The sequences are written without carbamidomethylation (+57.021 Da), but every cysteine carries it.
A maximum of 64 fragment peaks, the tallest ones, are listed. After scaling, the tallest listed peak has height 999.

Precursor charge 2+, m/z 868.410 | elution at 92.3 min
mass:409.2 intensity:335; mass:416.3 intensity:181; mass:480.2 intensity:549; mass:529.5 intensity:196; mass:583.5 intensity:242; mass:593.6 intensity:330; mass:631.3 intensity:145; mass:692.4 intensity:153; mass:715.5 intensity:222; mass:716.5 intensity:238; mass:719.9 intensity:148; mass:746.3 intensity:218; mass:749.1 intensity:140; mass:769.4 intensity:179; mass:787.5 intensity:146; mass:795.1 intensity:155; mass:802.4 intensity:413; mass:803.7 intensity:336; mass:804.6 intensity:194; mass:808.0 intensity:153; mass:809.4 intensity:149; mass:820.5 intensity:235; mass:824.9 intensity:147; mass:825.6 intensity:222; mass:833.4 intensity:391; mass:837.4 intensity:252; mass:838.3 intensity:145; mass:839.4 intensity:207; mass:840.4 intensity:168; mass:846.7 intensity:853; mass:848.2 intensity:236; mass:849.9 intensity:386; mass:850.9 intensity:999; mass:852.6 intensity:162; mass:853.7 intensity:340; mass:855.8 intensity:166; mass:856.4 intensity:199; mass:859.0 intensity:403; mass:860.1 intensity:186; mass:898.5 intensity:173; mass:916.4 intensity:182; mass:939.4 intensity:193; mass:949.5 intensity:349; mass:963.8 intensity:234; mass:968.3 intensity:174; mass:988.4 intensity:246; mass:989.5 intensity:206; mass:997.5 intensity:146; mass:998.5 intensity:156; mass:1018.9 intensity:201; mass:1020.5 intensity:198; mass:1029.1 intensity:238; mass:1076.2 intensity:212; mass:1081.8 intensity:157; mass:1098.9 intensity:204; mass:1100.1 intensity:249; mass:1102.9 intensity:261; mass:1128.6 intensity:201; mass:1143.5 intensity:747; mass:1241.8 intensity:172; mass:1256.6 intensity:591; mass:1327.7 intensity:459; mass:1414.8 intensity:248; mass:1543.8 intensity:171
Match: ETAD[Dehydrated]TDTAEQVIASFR [20%]; ETADTD[Dehydrated]TAEQVIASFR [15%]; ET[Dehydrated]ADTDTAEQVIASFR [15%]; ETADT[Dehydrated]DTAEQVIASFR [15%]
Localization is not certain.
Marked peaks for the first candidate:
mass:409.2 intensity:335 assignment:y3; mass:416.3 intensity:181 assignment:?; mass:480.2 intensity:549 assignment:y4; mass:529.5 intensity:196 assignment:?; mass:583.5 intensity:242 assignment:?; mass:593.6 intensity:330 assignment:y5; mass:631.3 intensity:145 assignment:?; mass:692.4 intensity:153 assignment:y6; mass:715.5 intensity:222 assignment:?; mass:716.5 intensity:238 assignment:b7; mass:719.9 intensity:148 assignment:?; mass:746.3 intensity:218 assignment:?; mass:749.1 intensity:140 assignment:?; mass:769.4 intensity:179 assignment:b8-H2O; mass:787.5 intensity:146 assignment:b8; mass:795.1 intensity:155 assignment:?; mass:802.4 intensity:413 assignment:?; mass:803.7 intensity:336 assignment:?; mass:804.6 intensity:194 assignment:?; mass:808.0 intensity:153 assignment:?; mass:809.4 intensity:149 assignment:?; mass:820.5 intensity:235 assignment:y7; mass:824.9 intensity:147 assignment:?; mass:825.6 intensity:222 assignment:?; mass:833.4 intensity:391 assignment:?; mass:837.4 intensity:252 assignment:?; mass:838.3 intensity:145 assignment:?; mass:839.4 intensity:207 assignment:?; mass:840.4 intensity:168 assignment:?; mass:846.7 intensity:853 assignment:?; mass:848.2 intensity:236 assignment:?; mass:849.9 intensity:386 assignment:?; mass:850.9 intensity:999 assignment:?; mass:852.6 intensity:162 assignment:?; mass:853.7 intensity:340 assignment:?; mass:855.8 intensity:166 assignment:?; mass:856.4 intensity:199 assignment:?; mass:859.0 intensity:403 assignment:precursor-H2O^2; mass:860.1 intensity:186 assignment:?; mass:898.5 intensity:173 assignment:b9-H2O; mass:916.4 intensity:182 assignment:b9; mass:939.4 intensity:193 assignment:?; mass:949.5 intensity:349 assignment:y8; mass:963.8 intensity:234 assignment:?; mass:968.3 intensity:174 assignment:?; mass:988.4 intensity:246 assignment:?; mass:989.5 intensity:206 assignment:?; mass:997.5 intensity:146 assignment:?; mass:998.5 intensity:156 assignment:?; mass:1018.9 intensity:201 assignment:?; mass:1020.5 intensity:198 assignment:y9; mass:1029.1 intensity:238 assignment:?; mass:1076.2 intensity:212 assignment:?; mass:1081.8 intensity:157 assignment:?; mass:1098.9 intensity:204 assignment:?; mass:1100.1 intensity:249 assignment:?; mass:1102.9 intensity:261 assignment:?; mass:1128.6 intensity:201 assignment:?; mass:1143.5 intensity:747 assignment:b11; mass:1241.8 intensity:172 assignment:?; mass:1256.6 intensity:591 assignment:b12; mass:1327.7 intensity:459 assignment:b13; mass:1414.8 intensity:248 assignment:b14; mass:1543.8 intensity:171 assignment:b15-H2O

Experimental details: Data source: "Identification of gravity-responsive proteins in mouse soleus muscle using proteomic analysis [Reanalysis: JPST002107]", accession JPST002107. Sampled organism(s): Mus musculus. Soleus muscle proteins, apparently split into soluble and insoluble fractions, tryptic digestion, LC-MS/MS data-dependent acquisition on LTQ Orbitrap Elite; Mascot search against UniProt, 1% FDR; label-free quantification in Progenesis. Conditions of this sample: strain: C57BL/6J; material: soleus muscle; treatment: hypergravity. The protease here was trypsin. Measured on LTQ Orbitrap Elite. Fragment m/z values are accurate only to about 0.5.